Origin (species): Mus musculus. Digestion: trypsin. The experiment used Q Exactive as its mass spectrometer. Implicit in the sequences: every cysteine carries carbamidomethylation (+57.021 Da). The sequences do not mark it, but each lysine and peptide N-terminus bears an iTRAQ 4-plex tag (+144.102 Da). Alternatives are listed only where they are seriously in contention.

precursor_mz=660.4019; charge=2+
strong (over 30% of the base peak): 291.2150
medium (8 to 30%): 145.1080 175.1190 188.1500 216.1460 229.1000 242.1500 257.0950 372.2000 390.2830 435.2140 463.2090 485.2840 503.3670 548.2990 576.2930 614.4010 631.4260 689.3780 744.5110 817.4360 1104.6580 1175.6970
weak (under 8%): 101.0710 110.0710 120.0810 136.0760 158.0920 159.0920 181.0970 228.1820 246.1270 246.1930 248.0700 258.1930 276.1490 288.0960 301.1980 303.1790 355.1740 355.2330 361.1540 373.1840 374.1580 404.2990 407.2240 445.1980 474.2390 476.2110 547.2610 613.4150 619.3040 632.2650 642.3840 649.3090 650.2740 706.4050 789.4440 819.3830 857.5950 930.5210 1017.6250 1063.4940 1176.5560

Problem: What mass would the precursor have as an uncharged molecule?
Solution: A neutral mass of 1318.789 Da follows from (m/z − 1.00728) × 2.

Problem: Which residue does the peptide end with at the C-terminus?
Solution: Lysine [K].

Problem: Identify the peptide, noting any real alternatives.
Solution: ASCILQLVK (high)

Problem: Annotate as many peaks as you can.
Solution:
  291.2150 y(1)
  390.2830 y(2)
  503.3670 y(3)
  631.4260 y(4)
  744.5110 y(5)
  857.5950 y(6)
  1017.6250 y(7)
  1104.6580 y(8)
  216.1460 b(1)
  303.1790 b(2)
  463.2090 b(3)
  576.2930 b(4)
  689.3780 b(5)
  817.4360 b(6)
  930.5210 b(7)
  613.4150 y(4)-H2O
  614.4010 y(4)-NH3
  445.1980 b(3)-H2O
  188.1500 a(1)
  435.2140 a(3)
  548.2990 a(4)
  789.4440 a(6)
  242.1500 internal LQ
  248.0700 internal SC
  355.2330 internal ILQ
  361.1540 internal SCI
  474.2390 internal SCIL
  101.0710 imm. Q
  145.1080 whole tag

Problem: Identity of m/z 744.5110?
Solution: For m/z 744.5110, the assignment is y(5): the last 5 residues (LQLVK), charge 1+.

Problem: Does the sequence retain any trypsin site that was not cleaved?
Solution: There are none.